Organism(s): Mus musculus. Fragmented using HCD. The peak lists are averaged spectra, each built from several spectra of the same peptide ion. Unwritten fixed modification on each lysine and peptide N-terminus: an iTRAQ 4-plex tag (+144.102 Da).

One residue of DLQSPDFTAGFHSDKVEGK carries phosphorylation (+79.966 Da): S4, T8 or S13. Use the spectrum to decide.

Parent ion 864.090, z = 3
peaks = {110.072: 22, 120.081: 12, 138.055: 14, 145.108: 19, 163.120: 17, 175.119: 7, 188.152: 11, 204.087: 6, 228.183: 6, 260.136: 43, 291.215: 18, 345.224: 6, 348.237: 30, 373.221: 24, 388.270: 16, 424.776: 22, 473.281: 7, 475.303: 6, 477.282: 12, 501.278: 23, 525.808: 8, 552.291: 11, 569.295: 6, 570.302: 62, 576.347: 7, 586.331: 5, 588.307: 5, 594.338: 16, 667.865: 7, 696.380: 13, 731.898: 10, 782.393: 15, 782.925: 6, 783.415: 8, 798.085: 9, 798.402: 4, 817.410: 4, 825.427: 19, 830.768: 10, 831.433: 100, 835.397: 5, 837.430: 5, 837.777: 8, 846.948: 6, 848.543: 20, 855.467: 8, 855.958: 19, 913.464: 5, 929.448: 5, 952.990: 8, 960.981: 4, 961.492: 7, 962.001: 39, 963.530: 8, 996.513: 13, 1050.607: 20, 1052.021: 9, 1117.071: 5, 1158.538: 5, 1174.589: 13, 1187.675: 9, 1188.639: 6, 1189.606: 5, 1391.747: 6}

y13²⁺ at 855.958, y14²⁺ at 913.464 and y15²⁺ at 962.001 will fit S4 but will not fit T8. Putting the modification on S4 matches y13²⁺ at 855.958, y15²⁺ at 962.001 and y7 at 1050.607; putting it on S13 does not. The residue carrying it is S4: DLQS(ph)PDFTAGFHSDKVEGK.

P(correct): 98%
Fragment assignments:
  831.433 precursor-H3PO4³⁺
  570.302 b4-H3PO4
  260.136 b1
  962.001 y15²⁺
  348.237 y2
  373.221 b2
  501.278 b3
  110.072 imm H
  424.776 y5²⁺
  848.543 y5
  1050.607 y7
  145.108 intact tag
  855.958 y13²⁺
  291.215 y1
  594.338 y8²⁺
  996.513 y16-H3PO4²⁺
  696.380 y10²⁺
  120.081 imm F
  477.282 y3
  731.898 y11²⁺
  1187.675 y8
  952.990 y15-H2O²⁺
  525.808 y7²⁺
  473.281 a3
  576.347 y4
  667.865 y9²⁺
  1391.747 y10
  345.224 a2
  846.948 y13-H2O²⁺
  929.448 b7-H3PO4
  1158.538 b10-H3PO4
  913.464 y14²⁺
  1117.071 y18-H3PO4²⁺